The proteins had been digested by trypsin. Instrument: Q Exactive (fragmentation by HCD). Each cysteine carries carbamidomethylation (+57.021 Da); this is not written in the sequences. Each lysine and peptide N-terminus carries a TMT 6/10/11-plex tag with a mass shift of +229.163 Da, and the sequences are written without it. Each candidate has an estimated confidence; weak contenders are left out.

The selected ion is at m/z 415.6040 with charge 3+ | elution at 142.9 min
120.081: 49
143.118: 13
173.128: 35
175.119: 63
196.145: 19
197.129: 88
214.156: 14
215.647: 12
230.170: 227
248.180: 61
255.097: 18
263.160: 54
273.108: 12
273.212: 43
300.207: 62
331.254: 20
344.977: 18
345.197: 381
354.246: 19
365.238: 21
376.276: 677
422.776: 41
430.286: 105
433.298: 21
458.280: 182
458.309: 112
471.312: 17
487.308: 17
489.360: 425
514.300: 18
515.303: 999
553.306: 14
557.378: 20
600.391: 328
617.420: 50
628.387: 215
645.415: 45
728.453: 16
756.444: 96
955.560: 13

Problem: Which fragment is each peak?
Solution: 376.28 is y1 +K, 489.36 is y2 +I, 617.42 is y3 +Q, 345.20 is b1 +D, 458.28 is b2 +I, 515.30 is b3 +G, 628.39 is b4 +L, 756.44 is b5 +Q, 600.39 is y3-NH3, 430.29 is a2, 487.31 is a3, 728.45 is a5, 230.17 is tag ion

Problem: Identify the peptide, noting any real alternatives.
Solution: {"DIGLQIK": 0.99}

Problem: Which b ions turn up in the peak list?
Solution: b1, b2, b3, b4 and b5.